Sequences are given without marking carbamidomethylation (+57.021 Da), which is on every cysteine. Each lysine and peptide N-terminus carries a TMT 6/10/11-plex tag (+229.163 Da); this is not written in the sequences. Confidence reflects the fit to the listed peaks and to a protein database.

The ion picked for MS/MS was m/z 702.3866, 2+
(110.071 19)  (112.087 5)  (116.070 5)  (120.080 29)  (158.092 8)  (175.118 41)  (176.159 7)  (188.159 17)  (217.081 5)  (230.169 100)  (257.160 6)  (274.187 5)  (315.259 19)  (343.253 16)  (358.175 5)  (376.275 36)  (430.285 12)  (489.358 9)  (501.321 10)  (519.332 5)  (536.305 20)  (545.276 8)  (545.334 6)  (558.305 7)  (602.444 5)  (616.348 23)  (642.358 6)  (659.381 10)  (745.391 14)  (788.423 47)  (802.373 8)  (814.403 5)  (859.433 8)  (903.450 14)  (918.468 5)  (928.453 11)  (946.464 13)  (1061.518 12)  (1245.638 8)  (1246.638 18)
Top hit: ISAN(deam)ENSLAVR 0.99
Elemental formula: C56[13C]4H103N16[15N]O21 | Theoretical neutral mass: 1402.7619 Da | Matched intensity: 65% | Cleavages seen: 9 of 10 | Taxon: Homo sapiens | Residues whose order the peaks leave open: L8-A9
Peaks accounted for:
m/z 112.087: Imm-R-NH3
m/z 158.092: y1-NH3
m/z 175.118: y1
m/z 230.169: cleaved tag
m/z 257.160: y2-NH3
m/z 274.187: y2
m/z 315.259: a1
m/z 343.253: b1
m/z 430.285: b2
m/z 501.321: b3
m/z 545.334: y5
m/z 616.348: b4
m/z 642.358: y6-NH3
m/z 659.381: y6
m/z 745.391: b5
m/z 788.423: y7
m/z 859.433: b6
m/z 903.450: y8
m/z 918.468: a7
m/z 928.453: b7-H2O
m/z 946.464: b7
m/z 1061.518: y10

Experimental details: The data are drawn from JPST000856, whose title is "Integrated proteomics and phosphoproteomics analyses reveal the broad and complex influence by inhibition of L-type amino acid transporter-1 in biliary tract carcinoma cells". Sample origin: Homo sapiens. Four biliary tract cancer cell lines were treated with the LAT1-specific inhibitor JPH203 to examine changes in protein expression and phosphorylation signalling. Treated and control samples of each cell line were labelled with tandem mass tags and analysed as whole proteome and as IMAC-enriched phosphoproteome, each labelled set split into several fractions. The sample: strain: KKU-213; material: biliary tract cancer cells; extract: whole proteome. Proteolysis: trypsin. Mass spectrometer used: Q Exactive.